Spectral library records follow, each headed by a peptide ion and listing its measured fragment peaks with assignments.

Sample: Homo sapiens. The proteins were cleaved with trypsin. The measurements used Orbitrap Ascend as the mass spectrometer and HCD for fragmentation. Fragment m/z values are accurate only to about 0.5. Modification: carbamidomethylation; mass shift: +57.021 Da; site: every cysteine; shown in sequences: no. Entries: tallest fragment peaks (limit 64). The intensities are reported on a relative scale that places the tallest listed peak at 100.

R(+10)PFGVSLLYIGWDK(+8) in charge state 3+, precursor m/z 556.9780
1) 158.93:13
2) 185.12:17
3) 199.02:11
4) 211.06:10
5) 227.14:13
6) 233.05:15
7) 234.19:10
8) 244.02:15
9) 249.09:40
10) 252.16:10 [y2-H2O]
11) 261.16:13
12) 270.09:27 [y2]
13) 277.12:27
14) 327.37:14
15) 375.23:12 [b7-H2O++]
16) 376.52:10
17) 384.04:10
18) 431.89:13 [b8-H2O++]
19) 456.26:19 [y3]
20) 468.36:19 [b4]
21) 472.37:10
22) 492.22:10
23) 498.49:10
24) 512.19:16
25) 513.21:88 [y4]
26) 514.10:12 [y4 isotope]
27) 515.75:28
28) 519.31:11
29) 522.23:15 [b9++]
30) 530.42:10
31) 539.28:17
32) 548.09:23
33) 549.07:10
34) 567.32:17 [b5]
35) 582.44:27
36) 583.39:15
37) 587.31:10
38) 626.39:65 [y5]
39) 635.16:13
40) 636.39:61 [b6-H2O]
41) 637.45:11 [b6-H2O isotope]
42) 652.40:13
43) 654.41:57 [b6]
44) 655.51:11 [b6 isotope]
45) 657.50:10
46) 660.40:11
47) 669.42:30
48) 670.39:18
49) 739.52:49
50) 751.67:11
51) 767.42:77 [b7]
52) 768.38:15 [b7 isotope]
53) 769.48:14
54) 770.40:21
55) 771.41:14
56) 789.43:100 [y6]
57) 790.45:14 [y6 isotope]
58) 852.62:27
59) 871.57:11
60) 880.58:58 [b8]
61) 881.61:13 [b8 isotope]
62) 902.54:34 [y7]
63) 1015.57:13 [y8]
64) 1043.54:26 [b9]
Match probability: 99%

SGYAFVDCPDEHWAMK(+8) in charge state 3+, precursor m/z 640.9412
1) 169.06:24
2) 191.10:30
3) 193.07:25
4) 196.06:25
5) 197.14:27
6) 201.14:26
7) 207.07:39
8) 214.14:33
9) 219.16:45
10) 230.17:48
11) 235.07:31
12) 286.12:23 [y2]
13) 308.08:77 [b3]
14) 326.05:22
15) 344.21:25
16) 362.04:24
17) 379.13:36 [b4]
18) 410.29:27
19) 453.19:29
20) 471.21:23
21) 479.23:22
22) 492.41:31
23) 497.34:24
24) 498.25:22
25) 511.06:44 [y8++]
26) 543.30:47 [y4]
27) 552.41:25
28) 565.56:34
29) 566.37:26
30) 576.17:27
31) 577.35:35
32) 582.43:38
33) 591.17:64 [y9++]
34) 594.47:76
35) 597.45:25
36) 631.96:27
37) 634.74:66
38) 648.66:43 [y10++]
39) 675.99:82
40) 680.37:37 [y5]
41) 698.38:58 [y11++]
42) 705.36:49
43) 709.51:26
44) 725.76:41
45) 736.16:23
46) 771.62:34 [y12++]
47) 772.41:46
48) 780.73:24
49) 803.52:23
50) 807.32:49 [y13++]
51) 820.47:62
52) 821.42:28
53) 840.22:28
54) 938.56:23
55) 940.10:33
56) 983.45:62
57) 984.44:32
58) 1021.47:100 [y8]
59) 1130.43:28
60) 1181.47:28 [y9]
61) 1187.60:67
62) 1188.50:33
63) 1296.56:73 [y10]
64) 1350.66:32
Match probability: 99%

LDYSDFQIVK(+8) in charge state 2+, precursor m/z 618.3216
1) 129.13:8
2) 136.13:89 [Y immonium]
3) 137.11:21
4) 155.08:18 [y1]
5) 157.15:8
6) 183.18:34
7) 185.12:37
8) 186.09:7
9) 187.10:8
10) 201.08:33 [a2]
11) 204.13:9
12) 213.11:13
13) 223.07:7
14) 229.08:37 [b2]
15) 235.10:10
16) 251.06:18
17) 254.13:9 [y2]
18) 276.11:15
19) 290.17:8
20) 303.16:16
21) 328.10:7
22) 346.13:11
23) 349.26:7 [y3-H2O]
24) 366.12:9
25) 367.21:20 [y3]
26) 389.22:8
27) 391.11:10
28) 418.14:14
29) 428.17:11
30) 459.34:7
31) 477.24:8 [y4-H2O]
32) 478.24:29 [y4-NH3]
33) 485.21:9
34) 488.29:9
35) 494.39:7
36) 495.29:12 [y4]
37) 504.29:10 [y8++]
38) 505.19:8
39) 513.31:7
40) 547.36:12
41) 558.23:7
42) 566.98:7
43) 591.36:19
44) 596.32:10
45) 600.47:8
46) 609.38:9 [prec-H2O++]
47) 628.30:9
48) 641.31:12
49) 642.48:43 [y5]
50) 660.43:18
51) 690.44:9
52) 754.46:12
53) 756.39:9
54) 757.43:48 [y6]
55) 807.48:14
56) 813.36:6
57) 826.56:8 [y7-H2O]
58) 844.58:98 [y7]
59) 869.38:10 [b7]
60) 908.50:12
61) 1007.59:100 [y8]
62) 1023.53:38
63) 1104.50:7 [y9-H2O]
64) 1122.58:56 [y9]
Match probability: 99%